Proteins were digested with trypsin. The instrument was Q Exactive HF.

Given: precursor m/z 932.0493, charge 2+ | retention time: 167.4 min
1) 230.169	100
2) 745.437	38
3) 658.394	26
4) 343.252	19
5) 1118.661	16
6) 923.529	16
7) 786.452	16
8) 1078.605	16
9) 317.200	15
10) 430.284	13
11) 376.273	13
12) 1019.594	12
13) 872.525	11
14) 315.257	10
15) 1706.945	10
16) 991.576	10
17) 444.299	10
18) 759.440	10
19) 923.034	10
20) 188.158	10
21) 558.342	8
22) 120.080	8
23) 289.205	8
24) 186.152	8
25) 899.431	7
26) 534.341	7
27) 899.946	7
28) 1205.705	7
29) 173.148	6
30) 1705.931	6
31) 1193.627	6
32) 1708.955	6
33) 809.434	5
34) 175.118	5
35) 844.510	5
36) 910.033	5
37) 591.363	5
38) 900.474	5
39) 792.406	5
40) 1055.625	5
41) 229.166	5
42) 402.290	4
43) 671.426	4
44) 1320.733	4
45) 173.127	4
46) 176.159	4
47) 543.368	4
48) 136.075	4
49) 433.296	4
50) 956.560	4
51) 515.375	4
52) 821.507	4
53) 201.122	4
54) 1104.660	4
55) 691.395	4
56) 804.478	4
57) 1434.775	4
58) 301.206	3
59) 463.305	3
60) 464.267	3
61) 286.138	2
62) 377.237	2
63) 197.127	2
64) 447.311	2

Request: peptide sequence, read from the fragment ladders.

Given a precursor m/z of 932.0493 and a charge of 2+, the neutral mass equals 1862.084 Da.

y ions in order from the C-terminus, measured from water plus a proton (19.018):
y1 376.273: +357.255 = K(+229.16)
y2 433.296: +57.023 = G
y3 534.341: +101.045 = T
y5 745.437: +211.096 = tentatively N + P, order unknown
y6 844.510: +99.073 = V
y7 991.576: +147.066 = F
y8 1104.660: +113.084 = L/I
y9 1205.705: +101.045 = T
y10 1320.733: +115.028 = D
Beyond the last y ion, up to the whole peptide (MH+): 542.36 = an unread stretch

The b ions, taken from the N-terminus, build up from a proton (1.007):
b1 343.252: +342.245 = L/I with the terminal +229.16
b2 444.299: +101.047 = T
b3 543.368: +99.069 = V
b4 658.394: +115.026 = D
b5 759.440: +101.046 = T
b6 872.525: +113.085 = L/I
b7 1019.594: +147.069 = F
b8 1118.661: +99.067 = V

Reading, N- to C-terminus: [TMT6plex]-LTVDTLFV[211.096 Da]TGK[TMT6plex] (unresolved stretches are given as masses). L = Leu or Ile.

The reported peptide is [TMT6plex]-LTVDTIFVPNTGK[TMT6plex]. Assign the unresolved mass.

211.096: PN, 211.096 by calculation
Calculated mass 1862.092 Da; observed 1862.084 Da.

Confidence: 0.99
Identified fragments:
376.273,y1
433.296,y2
534.341,y3
745.437,y5
844.510,y6
991.576,y7
1104.660,y8
1205.705,y9
1320.733,y10
343.252,b1
444.299,b2
543.368,b3
658.394,b4
759.440,b5
872.525,b6
1019.594,b7
1118.661,b8
315.257,a1
515.375,a3
923.529,p-NH3^2
173.127,internal TV-CO
197.127,internal VP
201.122,internal TV
120.080,Imm-F
230.169,cleaved tag